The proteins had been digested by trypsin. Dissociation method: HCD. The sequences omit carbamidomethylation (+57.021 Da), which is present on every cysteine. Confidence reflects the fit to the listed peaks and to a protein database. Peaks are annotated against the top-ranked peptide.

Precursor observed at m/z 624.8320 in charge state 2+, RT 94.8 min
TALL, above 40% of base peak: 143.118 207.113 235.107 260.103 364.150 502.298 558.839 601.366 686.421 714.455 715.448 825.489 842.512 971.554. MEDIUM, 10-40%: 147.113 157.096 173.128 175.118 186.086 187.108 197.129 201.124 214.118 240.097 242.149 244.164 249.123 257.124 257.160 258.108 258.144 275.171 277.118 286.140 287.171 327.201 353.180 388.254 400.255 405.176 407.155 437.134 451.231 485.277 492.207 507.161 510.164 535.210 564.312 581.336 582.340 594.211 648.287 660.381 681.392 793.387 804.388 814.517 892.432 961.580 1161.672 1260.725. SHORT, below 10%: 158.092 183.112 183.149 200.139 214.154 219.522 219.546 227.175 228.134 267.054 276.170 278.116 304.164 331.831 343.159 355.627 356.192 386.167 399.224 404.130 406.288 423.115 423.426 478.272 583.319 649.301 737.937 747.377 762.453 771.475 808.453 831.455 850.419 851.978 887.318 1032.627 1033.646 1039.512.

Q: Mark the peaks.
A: y4 502.298, y5 601.366, y6 714.455, b2-H2O 260.103, y7 842.512, y8 971.554, y7-NH3 825.489, y2-NH3 258.144, b3 407.155, b4 535.210, y1 147.113, y3 388.254, int. FEQ 405.176, y2 275.171, int. LVN 327.201, b5 648.287, y4-NH3 485.277, y2-H2O 257.160, b6 747.377, b2 278.116, int. NLQ 356.192

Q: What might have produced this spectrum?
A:
#1 (carb)-SFEQLVNLQK, 99%

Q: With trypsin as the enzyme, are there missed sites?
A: Zero missed sites.

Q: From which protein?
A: Chromodomain-helicase-DNA-binding protein 1-like (CHD1L, Q86WJ1), residues 591 to 600.

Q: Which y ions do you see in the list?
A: y1, y2, y3, y4, y5, y6, y7 and y8.